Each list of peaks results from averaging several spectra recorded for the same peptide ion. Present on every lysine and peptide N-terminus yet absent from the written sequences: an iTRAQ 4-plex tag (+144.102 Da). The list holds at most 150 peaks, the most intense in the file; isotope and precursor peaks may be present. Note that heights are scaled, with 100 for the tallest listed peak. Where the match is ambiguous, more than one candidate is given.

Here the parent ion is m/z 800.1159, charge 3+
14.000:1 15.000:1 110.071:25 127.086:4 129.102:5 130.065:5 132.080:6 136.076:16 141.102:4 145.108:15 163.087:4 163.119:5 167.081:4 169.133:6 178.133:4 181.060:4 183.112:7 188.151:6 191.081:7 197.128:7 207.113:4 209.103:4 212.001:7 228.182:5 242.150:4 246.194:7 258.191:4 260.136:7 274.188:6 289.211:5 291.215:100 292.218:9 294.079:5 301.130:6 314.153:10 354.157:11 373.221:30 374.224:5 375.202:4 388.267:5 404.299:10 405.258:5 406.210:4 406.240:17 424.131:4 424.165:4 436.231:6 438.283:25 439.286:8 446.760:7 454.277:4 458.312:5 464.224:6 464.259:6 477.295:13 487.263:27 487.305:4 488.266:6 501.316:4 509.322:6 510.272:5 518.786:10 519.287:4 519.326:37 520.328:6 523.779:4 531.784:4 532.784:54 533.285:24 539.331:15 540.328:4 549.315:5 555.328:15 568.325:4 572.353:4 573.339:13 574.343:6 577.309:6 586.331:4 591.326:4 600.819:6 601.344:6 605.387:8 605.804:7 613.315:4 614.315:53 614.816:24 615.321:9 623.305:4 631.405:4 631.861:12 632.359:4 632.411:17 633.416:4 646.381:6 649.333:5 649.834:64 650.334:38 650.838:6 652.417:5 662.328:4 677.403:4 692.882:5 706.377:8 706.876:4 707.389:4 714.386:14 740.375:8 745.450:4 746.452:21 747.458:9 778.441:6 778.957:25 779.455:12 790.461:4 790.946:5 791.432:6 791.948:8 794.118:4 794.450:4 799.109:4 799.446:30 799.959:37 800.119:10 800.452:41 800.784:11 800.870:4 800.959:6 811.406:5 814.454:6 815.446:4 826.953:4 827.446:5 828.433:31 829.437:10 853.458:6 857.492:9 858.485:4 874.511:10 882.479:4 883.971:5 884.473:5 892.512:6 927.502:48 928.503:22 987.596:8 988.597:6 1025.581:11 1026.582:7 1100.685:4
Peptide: DINLNNVHYAILQNILDK (prob. 99%)
Modified residues: only the fixed ones
Theoretical neutral mass: 2397.3260 Da
Protein: Uncharacterized protein PF3D7_0210200 (PF3D7_0210200, O96185)
Position in protein: 683-700
Stretches of unproven order: L4-N5
Peak assignments: 291.22 = y1; 406.24 = y2; 519.33 = y3; 632.41 = y4; 746.45 = y5; 874.51 = y6; 987.60 = y7; 1100.69 = y8; 260.14 = b1; 373.22 = b2; 487.26 = b3; 714.39 = b5; 828.43 = b6; 927.50 = b7; 532.78 = b8++; 614.32 = b9++; 649.83 = b10++; 706.38 = b11++; 826.95 = b13++; 883.97 = b14++; 274.19 = y1-NH3; 501.32 = y3-H2O; 857.49 = y6-NH3; 811.41 = b6-NH3; 523.78 = b8-H2O++; 605.80 = b9-NH3++; 794.12 = precursor-H2O+++; 800.12 = precursor+++; 242.15 = internal LQ; 301.13 = internal HY; 110.07 = Imm-H; 136.08 = Imm-Y; 145.11 = tag ion; 292.22 = y1 isotope; 374.22 = b2 isotope; 488.27 = b3 isotope; 520.33 = y3 isotope; 533.29 = b8++ isotope; 614.82 = b9++ isotope; 615.32 = b9++ 2nd isotope; 633.42 = y4 isotope; 650.33 = b10++ isotope; 650.84 = b10++ 2nd isotope; 706.88 = b11++ isotope; 707.39 = b11++ 2nd isotope; 747.46 = y5 isotope; 794.45 = precursor-H2O+++ isotope; 827.45 = b13++ isotope; 829.44 = b6 isotope; 858.49 = y6-NH3 isotope; 884.47 = b14++ isotope; 928.50 = b7 isotope; 988.60 = y7 isotope

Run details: Taxon: Plasmodium falciparum. Spectra were acquired by HCD fragmentation.